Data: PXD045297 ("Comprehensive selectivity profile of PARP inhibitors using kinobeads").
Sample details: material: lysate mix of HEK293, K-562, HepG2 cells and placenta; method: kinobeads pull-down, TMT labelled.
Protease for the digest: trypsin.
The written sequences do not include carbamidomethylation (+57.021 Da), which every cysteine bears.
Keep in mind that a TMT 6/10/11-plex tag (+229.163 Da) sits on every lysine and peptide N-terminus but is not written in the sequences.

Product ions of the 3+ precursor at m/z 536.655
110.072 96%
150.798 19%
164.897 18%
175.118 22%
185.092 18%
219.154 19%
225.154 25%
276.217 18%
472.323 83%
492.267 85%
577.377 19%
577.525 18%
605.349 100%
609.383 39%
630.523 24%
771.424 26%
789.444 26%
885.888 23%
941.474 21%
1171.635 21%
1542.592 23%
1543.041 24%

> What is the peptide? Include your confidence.
DFLPSPLHALLR [99%]

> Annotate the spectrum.
110.072 -> imm(H), 175.118 -> y1, 185.092 -> PS internal, 472.323 -> y4, 492.267 -> b2, 605.349 -> b3, 609.383 -> y5, 771.424 -> b5-18, 789.444 -> b5

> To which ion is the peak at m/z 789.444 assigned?
The ion at m/z 789.444 is b5, corresponding to the first 5 residues (DFLPS), charge 1+.

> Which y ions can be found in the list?
y1, y4 and y5.